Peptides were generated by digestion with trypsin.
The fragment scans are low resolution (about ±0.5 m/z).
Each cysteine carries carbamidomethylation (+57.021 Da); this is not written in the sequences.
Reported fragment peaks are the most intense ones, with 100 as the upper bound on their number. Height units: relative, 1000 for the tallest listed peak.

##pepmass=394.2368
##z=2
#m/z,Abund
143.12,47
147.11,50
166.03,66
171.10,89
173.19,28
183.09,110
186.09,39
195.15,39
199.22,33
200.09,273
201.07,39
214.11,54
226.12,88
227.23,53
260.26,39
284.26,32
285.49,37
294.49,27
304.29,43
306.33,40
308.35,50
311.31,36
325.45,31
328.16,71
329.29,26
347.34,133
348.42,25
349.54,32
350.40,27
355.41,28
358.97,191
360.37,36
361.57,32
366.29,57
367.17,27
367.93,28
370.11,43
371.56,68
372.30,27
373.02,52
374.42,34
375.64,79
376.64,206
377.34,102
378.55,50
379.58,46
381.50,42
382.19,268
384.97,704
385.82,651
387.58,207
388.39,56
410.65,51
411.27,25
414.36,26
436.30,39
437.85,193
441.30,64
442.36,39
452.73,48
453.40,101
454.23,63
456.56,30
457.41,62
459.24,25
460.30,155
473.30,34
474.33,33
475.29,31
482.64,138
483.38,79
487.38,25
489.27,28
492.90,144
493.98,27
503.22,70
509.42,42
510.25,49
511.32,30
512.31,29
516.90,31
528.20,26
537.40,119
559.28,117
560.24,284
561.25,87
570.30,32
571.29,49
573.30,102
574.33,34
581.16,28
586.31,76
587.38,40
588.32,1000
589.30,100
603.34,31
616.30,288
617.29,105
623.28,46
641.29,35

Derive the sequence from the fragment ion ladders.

Precursor m/z 394.2368 at 2+ works out to 786.459 Da neutral mass.

The y series is read from the C-terminus and starts from water plus a proton (19.018):
y1 147.11: +128.09 = K/Q
y2 260.26: +113.15 = L/I
y3 347.34: +87.08 = S
y4 460.30: +112.96 = L/I
y5 588.32: +128.02 = K/Q
What remains between the final y ion and the whole peptide (MH+)? 199.15 = a gap that could be A + K/Q

Take a proton (1.007) as the start and read the b series from the N-terminus:
b2 200.09: +199.08 = a gap that could be A + K/Q
b3 328.16: +128.07 = K/Q
b4 441.30: +113.14 = L/I
b5 528.20: +86.90 = S
b6 641.29: +113.09 = L/I
Step from the final b ion to the whole peptide (MH+ - H2O): 128.17 = K/Q

So far the sequence reads {199.08}(K/Q)LSL(K/Q), with masses in place of the unread parts. Read L as L or I.

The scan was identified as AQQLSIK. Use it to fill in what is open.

The gap of 199.08 is AQ, calculated 199.096.
Total: 786.460 Da calculated, 786.459 Da from the precursor.

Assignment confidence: near certain, 99%
Peak assignments: 588.32 y5, 384.97 p-H2O++, 200.09 b2, 358.97 y6++, 460.30 y4, 347.34 y3, 183.09 b2-NH3, 589.30 y5 iso1, 328.16 b3, 441.30 b4, 147.11 y1, 260.26 y2, 641.29 b6, 528.20 b5